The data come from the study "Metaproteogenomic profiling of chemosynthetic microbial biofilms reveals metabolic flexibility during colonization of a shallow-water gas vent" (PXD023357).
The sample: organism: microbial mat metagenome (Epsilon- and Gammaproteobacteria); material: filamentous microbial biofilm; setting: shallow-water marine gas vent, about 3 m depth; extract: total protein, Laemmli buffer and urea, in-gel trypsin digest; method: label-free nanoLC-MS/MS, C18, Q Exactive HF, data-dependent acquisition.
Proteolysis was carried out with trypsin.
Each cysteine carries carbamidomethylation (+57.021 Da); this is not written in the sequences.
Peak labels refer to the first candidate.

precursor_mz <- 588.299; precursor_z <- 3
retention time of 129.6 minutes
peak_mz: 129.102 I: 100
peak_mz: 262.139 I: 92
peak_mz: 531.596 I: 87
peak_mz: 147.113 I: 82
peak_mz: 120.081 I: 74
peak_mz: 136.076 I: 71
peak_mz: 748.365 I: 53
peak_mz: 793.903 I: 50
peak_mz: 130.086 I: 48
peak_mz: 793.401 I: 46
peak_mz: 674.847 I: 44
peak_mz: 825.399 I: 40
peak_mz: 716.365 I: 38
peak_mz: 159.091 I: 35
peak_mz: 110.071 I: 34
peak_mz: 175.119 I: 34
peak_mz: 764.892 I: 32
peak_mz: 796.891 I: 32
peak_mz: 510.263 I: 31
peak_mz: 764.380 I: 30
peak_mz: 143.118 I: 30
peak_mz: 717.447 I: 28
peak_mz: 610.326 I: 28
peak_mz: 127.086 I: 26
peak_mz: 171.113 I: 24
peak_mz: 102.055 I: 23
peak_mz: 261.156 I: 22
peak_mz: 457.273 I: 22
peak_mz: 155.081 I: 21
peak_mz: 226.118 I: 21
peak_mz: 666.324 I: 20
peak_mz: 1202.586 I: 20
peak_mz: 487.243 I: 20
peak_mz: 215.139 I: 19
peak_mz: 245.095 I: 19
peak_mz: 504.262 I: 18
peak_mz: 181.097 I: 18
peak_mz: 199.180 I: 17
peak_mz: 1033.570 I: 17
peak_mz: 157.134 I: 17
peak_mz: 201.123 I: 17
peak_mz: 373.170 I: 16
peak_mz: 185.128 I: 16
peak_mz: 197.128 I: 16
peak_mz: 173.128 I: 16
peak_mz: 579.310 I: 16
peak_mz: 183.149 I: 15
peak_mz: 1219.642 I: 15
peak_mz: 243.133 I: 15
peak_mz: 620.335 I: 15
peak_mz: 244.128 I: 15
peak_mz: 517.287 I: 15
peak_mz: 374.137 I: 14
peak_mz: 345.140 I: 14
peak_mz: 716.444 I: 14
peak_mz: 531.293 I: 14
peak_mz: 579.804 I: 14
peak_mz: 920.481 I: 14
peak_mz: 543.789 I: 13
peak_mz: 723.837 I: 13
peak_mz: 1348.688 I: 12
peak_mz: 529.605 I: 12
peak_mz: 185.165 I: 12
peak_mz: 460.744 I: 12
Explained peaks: 102.055 [imm(E)] | 127.086 [int(GP-28)] | 129.102 [y1-18] | 130.086 [y1-17] | 136.076 [imm(Y)] | 143.118 [a2] | 147.113 [y1] | 155.081 [int(GP)] | 159.091 [imm(W)] | 171.113 [b2] | 215.139 [int(LE-28)] | 243.133 [int(LE)] | 244.128 [y2-18] | 245.095 [int(PM[Oxidation])] | 262.139 [y2] | 373.170 [y3-18] | 374.137 [int(PM[Oxidation]E)] | 460.744 [y7^2] | 487.243 [y4-17] | 504.262 [y4] | 517.287 [y8^2] | 531.596 [y12^3] | 610.326 [y9^2] | 666.324 [b6-64] | 674.847 [y10^2] | 716.365 [y11-64^2] | 748.365 [y11^2] | 764.380 [y6] | 764.892 [y12-64^2] | 793.401 [y13-64^2] | 793.903 [y13-64^2+i] | 796.891 [y12^2] | 825.399 [y13^2] | 920.481 [y7] | 1033.570 [y8] | 1219.642 [y9] | 1348.688 [y10]
Peptide call: LGPM[Oxidation]EWIRPYLEDK
Reliability: almost certain, 99%
Chemical formula: C81H123N19O23S
Calculated mass: 1761.8760 Da
Matched intensity: 70%
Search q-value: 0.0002
Measured neutral mass: 1761.875 Da